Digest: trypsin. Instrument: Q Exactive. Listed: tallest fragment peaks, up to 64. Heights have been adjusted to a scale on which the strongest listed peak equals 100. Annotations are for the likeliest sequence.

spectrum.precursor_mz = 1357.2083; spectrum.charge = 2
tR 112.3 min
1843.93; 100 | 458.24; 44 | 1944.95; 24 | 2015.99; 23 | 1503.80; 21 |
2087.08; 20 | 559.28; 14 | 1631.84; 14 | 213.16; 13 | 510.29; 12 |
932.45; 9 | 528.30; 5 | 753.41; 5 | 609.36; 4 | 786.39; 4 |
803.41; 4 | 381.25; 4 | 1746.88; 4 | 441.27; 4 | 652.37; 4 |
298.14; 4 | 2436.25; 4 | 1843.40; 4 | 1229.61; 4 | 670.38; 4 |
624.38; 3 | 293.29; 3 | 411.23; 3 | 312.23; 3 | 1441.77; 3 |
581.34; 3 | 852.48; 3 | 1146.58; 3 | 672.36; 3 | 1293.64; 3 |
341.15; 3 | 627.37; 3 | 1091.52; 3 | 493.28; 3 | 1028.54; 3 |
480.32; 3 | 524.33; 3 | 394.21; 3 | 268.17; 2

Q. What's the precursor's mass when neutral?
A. 2712.402 Da [(m/z − 1.00728) × 2].

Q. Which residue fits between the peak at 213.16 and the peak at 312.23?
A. Measured gap 99.07 versus residue mass 99.07: a match to valine (V).

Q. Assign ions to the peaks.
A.
y4	458.24
y5 +T	559.28
y6 +L	672.36
y7 +M	803.41
y8 +E	932.45
y10 +TL	1146.58
y11 +F	1293.64
y13 +PL	1503.80
y14 +Q	1631.84
y15 +D	1746.88
y16 +P	1843.93
y17 +T	1944.95
y18 +A	2015.99
y19 +A	2087.08
b2 +VL	213.16
b3 +V	312.23
b4 +E	441.27
b5 +S	528.30
b6 +V	627.37
y7-17	786.39
b5-18	510.29
b6-18	609.36
b9-18	852.48
internal-PDQ	341.15

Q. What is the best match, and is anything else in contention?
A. VLVESVAATPDQPLFTLEMLTPGER
Reliability: high

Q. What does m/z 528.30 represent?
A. At m/z 528.30: b5, corresponding to the first 5 residues (VLVES), charge 1+.

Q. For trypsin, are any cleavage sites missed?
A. None present.

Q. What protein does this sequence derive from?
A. Non-ribosomal peptide synthetase/polyketide synthase (MXAN_3779, Q1D5W2), residues 5772 to 5796.